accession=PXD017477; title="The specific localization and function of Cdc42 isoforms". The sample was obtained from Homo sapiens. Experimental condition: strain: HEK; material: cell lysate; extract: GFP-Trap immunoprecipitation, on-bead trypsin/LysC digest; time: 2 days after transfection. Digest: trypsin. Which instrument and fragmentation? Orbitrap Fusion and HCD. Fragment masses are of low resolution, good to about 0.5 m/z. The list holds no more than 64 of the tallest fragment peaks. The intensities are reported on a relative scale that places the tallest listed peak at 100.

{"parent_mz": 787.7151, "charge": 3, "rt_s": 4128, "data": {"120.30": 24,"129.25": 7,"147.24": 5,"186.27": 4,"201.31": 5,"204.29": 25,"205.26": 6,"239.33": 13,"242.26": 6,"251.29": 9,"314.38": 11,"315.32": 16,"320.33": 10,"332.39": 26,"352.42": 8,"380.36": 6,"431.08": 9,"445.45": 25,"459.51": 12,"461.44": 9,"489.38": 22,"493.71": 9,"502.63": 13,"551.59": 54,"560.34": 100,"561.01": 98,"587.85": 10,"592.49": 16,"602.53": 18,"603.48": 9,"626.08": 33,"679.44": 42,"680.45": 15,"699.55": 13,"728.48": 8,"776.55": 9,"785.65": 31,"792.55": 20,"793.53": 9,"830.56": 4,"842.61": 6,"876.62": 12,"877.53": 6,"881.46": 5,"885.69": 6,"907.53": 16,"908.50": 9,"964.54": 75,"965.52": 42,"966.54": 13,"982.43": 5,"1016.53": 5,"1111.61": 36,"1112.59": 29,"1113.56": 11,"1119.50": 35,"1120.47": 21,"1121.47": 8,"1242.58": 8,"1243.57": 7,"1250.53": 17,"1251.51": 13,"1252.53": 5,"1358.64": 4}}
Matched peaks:
y1 +K: 147.24
y2 +G: 204.29
y3 +Q: 332.39
y4 +L: 445.45
y5 +F: 592.49
y6 +S: 679.44
y7 +I: 792.55
y8 +D: 907.53
y9 +G: 964.54
y10 +F: 1111.61
y11 +M: 1242.58
b2 +HT: 239.33
b3 +I: 352.42
b4 +H: 489.38
b5 +I: 602.53
b9++: 431.08
b10++ +G: 459.51
b11++ +S: 502.63
b12 +D: 1119.50
b12++: 560.34
b13 +M: 1250.53
b13++: 626.08
b14++ +F: 699.55
b16++ +GD: 785.65
b18++ +IS: 885.69
y1-H2O: 129.25
y2-H2O: 186.27
y3-H2O: 314.38
y3-NH3: 315.32
b12-H2O++: 551.59
b16-H2O++: 776.55
b18-H2O++: 876.62
a4: 461.44
b5 isotope: 603.48
y6 isotope: 680.45
y7 isotope: 793.53
y8 isotope: 908.50
y9 isotope: 965.52
b12 isotope: 1120.47
y11 isotope: 1243.57
b13 isotope: 1251.51
Peptide matches:
* HTIHIGSGGGSDMFGDISFLQGK - confident
Modifications: none; Formula: C103H157N29O33S; Monoisotopic mass: 2360.1219 Da; Error: +0.7 ppm; Cleavages seen: 18 of 22; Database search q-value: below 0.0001; Protein match: Cdc42 effector protein 2 (CDC42EP2, O14613); Residues whose order the peaks leave open: H1-T2, G6-G9